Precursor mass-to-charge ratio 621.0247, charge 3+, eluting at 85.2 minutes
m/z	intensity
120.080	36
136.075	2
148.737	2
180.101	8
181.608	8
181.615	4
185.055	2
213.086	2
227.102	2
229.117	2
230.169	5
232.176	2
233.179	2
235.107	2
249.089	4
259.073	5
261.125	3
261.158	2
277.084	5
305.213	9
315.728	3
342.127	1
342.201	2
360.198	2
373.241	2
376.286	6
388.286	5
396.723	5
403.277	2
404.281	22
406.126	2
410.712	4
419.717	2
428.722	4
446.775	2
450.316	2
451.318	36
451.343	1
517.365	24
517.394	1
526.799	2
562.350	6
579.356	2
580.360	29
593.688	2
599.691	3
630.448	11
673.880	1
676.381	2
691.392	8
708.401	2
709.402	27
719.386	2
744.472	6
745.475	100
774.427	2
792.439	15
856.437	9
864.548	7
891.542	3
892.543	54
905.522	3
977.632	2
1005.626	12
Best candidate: [+304.2071]-VLLDFLM[+15.9949]EEK[+304.2071] (99%)
Mods: a TMTpro tag on the N-terminus, oxidation on M7 and a TMTpro tag on K10
Chemical formula: C73[13C]14H143N13[15N]4O24S
Intensity explained: 83%
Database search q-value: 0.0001
From protein: Gamma-tubulin complex component 2 (TUBGCP2, Q9BSJ2)
Protein's organism: Homo sapiens
Neutral mass: 1860.052 Da
Residues the ladder does not order: none
Annotated peaks:
m/z 745.475: b4
m/z 892.543: b5
m/z 120.080: F immonium
m/z 451.318: y1
m/z 580.360: y2
m/z 709.402: y3
m/z 517.365: b2
m/z 404.281: b1
m/z 792.439: y4-CH4SO
m/z 1005.626: b6
m/z 630.448: b3
m/z 305.213: intact tag
m/z 856.437: y4
m/z 691.392: y3-H2O
m/z 864.548: a5
m/z 376.286: a1
m/z 562.350: y2-H2O
m/z 277.084: internal-M[+15.9949]E
m/z 396.723: y4-CH4SO 2+
m/z 259.073: internal-M[+15.9949]E-H2O
m/z 428.722: y4 2+
m/z 249.089: internal-M[+15.9949]E-CO
m/z 261.125: internal-LM[+15.9949]
m/z 905.522: y5-CH4SO
m/z 599.691: prec-CH4SO 3+
m/z 342.201: internal-LLD
m/z 229.117: internal-LD
m/z 977.632: a6
m/z 419.717: y4-H2O 2+
m/z 406.126: internal-M[+15.9949]EE
m/z 261.158: internal-FL

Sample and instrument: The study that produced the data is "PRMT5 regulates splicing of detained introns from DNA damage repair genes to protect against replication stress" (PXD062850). Species: Homo sapiens. Sample conditions: material: Merkel cell carcinoma cells. Proteins were proteolysed with trypsin. Mass spectrometer Orbitrap Eclipse, fragmentation HCD.